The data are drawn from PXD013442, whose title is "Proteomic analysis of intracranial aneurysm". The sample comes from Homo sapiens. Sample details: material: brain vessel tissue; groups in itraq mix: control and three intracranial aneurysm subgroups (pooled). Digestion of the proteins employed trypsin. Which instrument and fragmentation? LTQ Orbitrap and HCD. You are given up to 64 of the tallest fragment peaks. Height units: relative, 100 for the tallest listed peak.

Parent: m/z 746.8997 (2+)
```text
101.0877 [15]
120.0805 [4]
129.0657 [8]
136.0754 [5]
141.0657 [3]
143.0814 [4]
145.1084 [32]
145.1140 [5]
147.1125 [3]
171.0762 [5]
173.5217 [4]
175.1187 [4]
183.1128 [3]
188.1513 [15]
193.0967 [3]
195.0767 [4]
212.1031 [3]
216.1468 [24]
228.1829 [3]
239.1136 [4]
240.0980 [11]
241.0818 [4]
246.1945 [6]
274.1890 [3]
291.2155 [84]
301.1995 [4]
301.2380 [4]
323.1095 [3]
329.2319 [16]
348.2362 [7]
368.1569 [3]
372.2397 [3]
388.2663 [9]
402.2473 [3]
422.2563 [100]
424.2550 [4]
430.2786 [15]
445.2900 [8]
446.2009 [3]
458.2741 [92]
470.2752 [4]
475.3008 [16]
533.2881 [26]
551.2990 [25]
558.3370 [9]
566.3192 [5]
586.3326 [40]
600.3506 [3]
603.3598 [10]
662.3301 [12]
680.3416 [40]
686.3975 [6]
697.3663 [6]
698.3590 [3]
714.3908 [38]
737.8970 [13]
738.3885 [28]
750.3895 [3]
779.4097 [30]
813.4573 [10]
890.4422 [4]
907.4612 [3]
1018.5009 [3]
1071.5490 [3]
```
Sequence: [+144.1021]-ALEQQVEEMK[+144.1021] (99%)
Matched intensity: 78% | Bonds covered: 9 of 9 | Observed mass: 1491.785 Da
Ions assigned: 291.22 -> y1, 422.26 -> y2, 551.30 -> y3, 680.34 -> y4, 779.41 -> y5, 907.46 -> y6, 216.15 -> b1, 329.23 -> b2, 458.27 -> b3, 586.33 -> b4, 714.39 -> b5, 813.46 -> b6, 1071.55 -> b8, 274.19 -> y1-NH3, 533.29 -> y3-H2O, 662.33 -> y4-H2O, 890.44 -> y6-NH3, 1018.50 -> y7-NH3, 697.37 -> b5-NH3, 188.15 -> a1, 301.24 -> a2, 430.28 -> a3, 558.34 -> a4, 686.40 -> a5, 737.90 -> precursor-H2O^2, 738.39 -> precursor-NH3^2, 145.11 -> intact tag